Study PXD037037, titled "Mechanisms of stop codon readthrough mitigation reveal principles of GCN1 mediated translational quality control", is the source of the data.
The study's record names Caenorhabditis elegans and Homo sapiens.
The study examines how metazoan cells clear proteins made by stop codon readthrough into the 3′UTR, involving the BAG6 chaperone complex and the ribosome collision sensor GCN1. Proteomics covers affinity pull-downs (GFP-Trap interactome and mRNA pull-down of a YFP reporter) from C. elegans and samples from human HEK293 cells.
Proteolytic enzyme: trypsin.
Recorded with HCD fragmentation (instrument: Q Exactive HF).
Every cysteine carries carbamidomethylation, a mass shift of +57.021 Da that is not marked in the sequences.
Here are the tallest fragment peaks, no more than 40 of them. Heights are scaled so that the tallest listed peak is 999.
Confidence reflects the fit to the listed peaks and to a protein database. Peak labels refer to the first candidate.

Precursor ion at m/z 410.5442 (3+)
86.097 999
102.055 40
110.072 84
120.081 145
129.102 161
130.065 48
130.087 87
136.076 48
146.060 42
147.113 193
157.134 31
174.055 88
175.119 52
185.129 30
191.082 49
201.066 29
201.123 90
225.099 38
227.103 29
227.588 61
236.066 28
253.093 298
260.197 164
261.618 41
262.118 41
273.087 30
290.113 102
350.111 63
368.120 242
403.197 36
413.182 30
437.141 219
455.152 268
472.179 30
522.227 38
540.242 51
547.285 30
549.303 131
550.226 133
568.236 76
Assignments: 86.10 -> imm. L/I, 110.07 -> imm. H, 129.10 -> y1-H2O+, 130.09 -> y1-NH3+, 147.11 -> y1+, 157.13 -> internal IA-CO, 185.13 -> internal IA, 201.12 -> internal SI, 225.10 -> a2+, 253.09 -> b2+, 260.20 -> y2+, 262.12 -> internal AW(+31.99)-CO, 290.11 -> internal AW(+31.99), 350.11 -> b3-H2O+, 368.12 -> b3+, 403.20 -> internal IAW(+31.99), 437.14 -> b4-H2O+, 455.15 -> b4+, 540.24 -> a5+, 549.30 -> y4+, 550.23 -> b5-H2O+, 568.24 -> b5+
Peptide call: DHDSIIAW(+31.99)LK
ID confidence: probable
Modified residues: dioxidation on W8 | Formula: C55H84N14O18 | Monoisotopic mass: 1228.6088 Da | Error: +1.6 ppm | Share of listed intensity explained: 80% | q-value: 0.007 | From protein: Protein disulfide-isomerase 2 (pdi-2, Q17770) | Organism: Caenorhabditis elegans | Order not fixed by the main ion series: D1-H2, A7-W8